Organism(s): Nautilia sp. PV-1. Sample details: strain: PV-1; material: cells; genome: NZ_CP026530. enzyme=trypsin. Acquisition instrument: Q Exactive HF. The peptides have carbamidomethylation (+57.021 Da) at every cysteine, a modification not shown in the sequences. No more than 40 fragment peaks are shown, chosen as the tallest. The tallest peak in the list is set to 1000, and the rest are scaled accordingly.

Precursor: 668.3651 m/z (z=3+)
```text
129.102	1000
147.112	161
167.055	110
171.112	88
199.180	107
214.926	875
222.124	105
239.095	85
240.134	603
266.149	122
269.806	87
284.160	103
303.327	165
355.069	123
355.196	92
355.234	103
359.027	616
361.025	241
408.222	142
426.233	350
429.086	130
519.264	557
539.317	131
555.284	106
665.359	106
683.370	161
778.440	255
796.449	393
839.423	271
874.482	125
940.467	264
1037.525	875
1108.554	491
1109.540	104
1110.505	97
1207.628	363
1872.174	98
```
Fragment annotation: 147.112 is y(1); 665.359 is y(5); 839.423 is y(7); 940.467 is y(8); 1037.525 is y(9); 519.264 is y(9)++; 1108.554 is y(10); 1207.628 is y(11); 355.196 is b(3); 683.370 is b(7); 796.449 is b(8); 129.102 is y(1)-H2O; 240.134 is b(2)-H2O; 778.440 is b(8)-H2O; 171.112 is int. VA; 266.149 is int. PSV-H2O; 284.160 is int. PSV; 355.234 is int. VAAI; 426.233 is int. PSVAA; 539.317 is int. PSVAAI
Rank 1: EKPSVAAIVAPTSSNKFEK
Conf.: confident, 99%
Mods: none; Calculated monoisotopic mass: 2002.0735 Da; Mass error: -0.0 ppm; Share of listed intensity explained: 66%; Bonds covered: 9 of 18; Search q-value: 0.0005; From protein: ATP-citrate synthase (ATP-citrate (Pro-S-)-lyase) (NAMH_0714, B9L917)